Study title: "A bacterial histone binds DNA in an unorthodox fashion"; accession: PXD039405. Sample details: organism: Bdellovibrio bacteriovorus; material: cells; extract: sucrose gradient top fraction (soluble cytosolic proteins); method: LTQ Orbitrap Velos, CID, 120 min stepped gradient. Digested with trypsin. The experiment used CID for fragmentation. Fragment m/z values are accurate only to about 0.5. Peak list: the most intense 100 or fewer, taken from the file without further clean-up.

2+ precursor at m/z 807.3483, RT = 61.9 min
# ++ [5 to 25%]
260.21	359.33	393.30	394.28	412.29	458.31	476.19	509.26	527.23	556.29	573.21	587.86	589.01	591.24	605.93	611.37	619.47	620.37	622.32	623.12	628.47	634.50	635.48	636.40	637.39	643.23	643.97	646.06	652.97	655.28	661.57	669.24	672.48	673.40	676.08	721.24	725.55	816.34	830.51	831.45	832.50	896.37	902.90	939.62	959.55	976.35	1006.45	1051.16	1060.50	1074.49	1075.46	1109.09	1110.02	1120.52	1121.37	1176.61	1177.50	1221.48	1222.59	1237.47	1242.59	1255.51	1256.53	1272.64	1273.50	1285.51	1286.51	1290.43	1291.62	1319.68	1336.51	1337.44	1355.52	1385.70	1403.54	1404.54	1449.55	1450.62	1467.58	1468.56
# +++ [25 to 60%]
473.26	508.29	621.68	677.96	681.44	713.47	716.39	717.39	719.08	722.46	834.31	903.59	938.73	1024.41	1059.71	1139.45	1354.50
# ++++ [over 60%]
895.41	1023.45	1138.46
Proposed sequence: LGGTM[+15.9949]DQDC[+57.0215]M[+15.9949]NVLK
Certainty: secure
Mods: oxidation on M5, carbamidomethylation on C9 and oxidation on M10 | Chemical formula: C63H108N18O25S3 | Precursor mass error: -4.6 ppm
Marked peaks: y2 at 260.21, y3 at 359.33, y4 at 473.26, y5 at 620.37, y7 at 895.41, y8 at 1023.45, y9 at 1138.46, y10 at 1285.51, y10++ at 643.23, y12++ at 722.46, b5 at 476.19, b6 at 591.24, b8 at 834.31, b11 at 1255.51, b12 at 1354.50, b13 at 1467.58, y8-NH3 at 1006.45, y12-H2O++ at 713.47, b6-H2O at 573.21, b8-H2O at 816.34, b9-H2O at 976.35, b11-H2O at 1237.47, b12-H2O at 1336.51, b13-H2O at 1449.55, y7 isotope at 896.37, y8 isotope at 1024.41, y9 isotope at 1139.45, b11 isotope at 1256.53, y10 isotope at 1286.51, b12 isotope at 1355.52, b13-H2O isotope at 1450.62, b13 isotope at 1468.56